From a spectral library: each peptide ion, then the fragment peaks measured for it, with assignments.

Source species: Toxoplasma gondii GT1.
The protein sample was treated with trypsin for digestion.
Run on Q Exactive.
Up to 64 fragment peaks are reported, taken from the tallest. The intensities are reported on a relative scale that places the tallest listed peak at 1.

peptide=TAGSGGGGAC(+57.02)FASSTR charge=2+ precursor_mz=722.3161
101.071(0.098)
129.102(0.138)
132.078(0.060)
141.102(0.059)
145.061(0.091) internal GS
145.097(0.593) a2
169.097(0.067)
173.092(0.576) b2
175.119(0.184) y1
184.072(0.073)
198.088(0.059)
208.943(0.259)
212.103(0.082) b3-H2O
230.114(0.283) b3
240.135(0.074)
243.108(0.104) internal GGGA
255.109(0.062)
259.104(0.076) internal GSGG
272.126(0.069)
276.166(0.094) y2
289.150(0.056) a4
299.138(0.113) b4-H2O
301.187(0.146)
317.145(0.097) b4
356.157(0.125) b5-H2O
363.199(0.222) y3
369.151(0.077)
395.167(0.064)
408.162(0.063)
413.179(0.131) b6-H2O
414.688(0.067)
426.172(0.127)
450.232(0.427) y4
470.204(0.066) b7-H2O
521.268(0.527) y5
527.220(0.066) b8-H2O
555.244(0.073) y12-H2O++
564.249(0.072) y12++
598.265(0.087)
607.310(0.113)
618.268(0.058)
627.268(0.165) y14-H2O++
636.275(0.119) y14++
668.336(0.464) y6
672.839(0.089)
673.350(0.180)
704.311(0.066)
713.316(0.141) precursor-H2O++
744.386(0.066)
828.368(0.959) y7
837.862(0.058)
899.405(0.334) y8
929.463(0.146)
956.426(0.557) y9
974.485(0.062)
986.475(0.064)
1000.488(0.056)
1013.447(0.655) y10
1046.508(0.074)
1057.514(0.065)
1070.468(0.738) y11
1127.490(1.000) y12
1214.523(0.267) y13
1271.544(0.549) y14
Probability: 99%